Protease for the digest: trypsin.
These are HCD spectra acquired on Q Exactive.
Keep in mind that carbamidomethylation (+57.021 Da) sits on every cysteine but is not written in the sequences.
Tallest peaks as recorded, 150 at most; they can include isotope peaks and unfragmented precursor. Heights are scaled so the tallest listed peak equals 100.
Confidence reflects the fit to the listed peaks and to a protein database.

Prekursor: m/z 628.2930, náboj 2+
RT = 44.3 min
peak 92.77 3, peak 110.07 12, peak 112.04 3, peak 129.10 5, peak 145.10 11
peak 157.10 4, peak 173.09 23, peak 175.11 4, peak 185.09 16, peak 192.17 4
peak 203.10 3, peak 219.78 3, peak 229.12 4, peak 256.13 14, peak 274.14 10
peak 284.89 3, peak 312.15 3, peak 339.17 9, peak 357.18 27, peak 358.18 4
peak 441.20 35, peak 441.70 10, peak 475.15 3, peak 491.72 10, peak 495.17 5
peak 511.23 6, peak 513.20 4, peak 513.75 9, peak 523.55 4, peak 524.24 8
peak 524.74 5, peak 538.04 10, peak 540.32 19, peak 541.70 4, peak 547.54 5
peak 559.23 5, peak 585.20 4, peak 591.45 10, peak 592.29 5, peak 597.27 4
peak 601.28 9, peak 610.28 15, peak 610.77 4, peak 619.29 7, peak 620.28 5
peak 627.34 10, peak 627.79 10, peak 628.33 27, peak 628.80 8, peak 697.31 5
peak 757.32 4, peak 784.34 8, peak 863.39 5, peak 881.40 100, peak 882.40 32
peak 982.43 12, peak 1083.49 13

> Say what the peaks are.
  610.28 y6
  697.31 y7
  784.34 y8
  881.40 y9
  441.20 y9^2+
  982.43 y10
  491.72 y10^2+
  1083.49 y11
  173.09 b2
  274.14 b3
  863.39 y9-18
  256.13 b3-18
  357.18 b4-18
  145.10 a2
  619.29 parent-18^2+
  157.10 PS-28 internal
  175.11 TT-28 internal
  185.09 PS internal
  203.10 TT internal
  358.18 b4-18 13C
  441.70 y9^2+ 13C
  882.40 y9 13C

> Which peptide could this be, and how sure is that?
TATTPSSSSSSSR (confidence 99%)

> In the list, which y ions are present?
y6, y7, y8, y9, y10 and y11.

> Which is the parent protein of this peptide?
Serine/threonine-protein phosphatase 2A 56 kDa regulatory subunit delta isoform (RTS1, P38903), residues 93 to 105.